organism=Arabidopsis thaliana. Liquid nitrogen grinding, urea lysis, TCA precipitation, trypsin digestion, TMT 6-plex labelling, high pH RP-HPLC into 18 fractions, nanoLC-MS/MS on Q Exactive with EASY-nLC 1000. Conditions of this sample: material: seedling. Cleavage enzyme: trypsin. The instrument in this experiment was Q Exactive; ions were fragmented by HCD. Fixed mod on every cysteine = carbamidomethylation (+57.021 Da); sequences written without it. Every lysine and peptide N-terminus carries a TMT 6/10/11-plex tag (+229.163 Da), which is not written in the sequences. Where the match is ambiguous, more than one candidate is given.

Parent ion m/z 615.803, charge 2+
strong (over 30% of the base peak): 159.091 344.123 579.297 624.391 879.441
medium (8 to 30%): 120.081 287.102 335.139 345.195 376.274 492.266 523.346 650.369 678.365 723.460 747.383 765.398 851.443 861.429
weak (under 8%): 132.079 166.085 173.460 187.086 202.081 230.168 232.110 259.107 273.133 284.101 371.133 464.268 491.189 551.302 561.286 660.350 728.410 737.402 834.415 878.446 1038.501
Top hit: DFSVSNWF
Estimated probability: 99%
Monoisotopic mass: 1229.5920 Da
Intensity explained: 66%
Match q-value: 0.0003
Observed mass: 1229.591 Da
Peak identities:
159.09,immonium W
879.44,b(6)
579.30,b(3)
765.40,b(5)
678.37,b(4)
120.08,immonium F
861.43,b(6)-H2O
747.38,b(5)-H2O
851.44,a(6)
492.27,b(2)
650.37,a(4)
345.20,b(1)
561.29,b(3)-H2O
230.17,whole tag
660.35,b(4)-H2O
166.09,y(1)
551.30,a(3)
464.27,a(2)
202.08,internal-SN
737.40,a(5)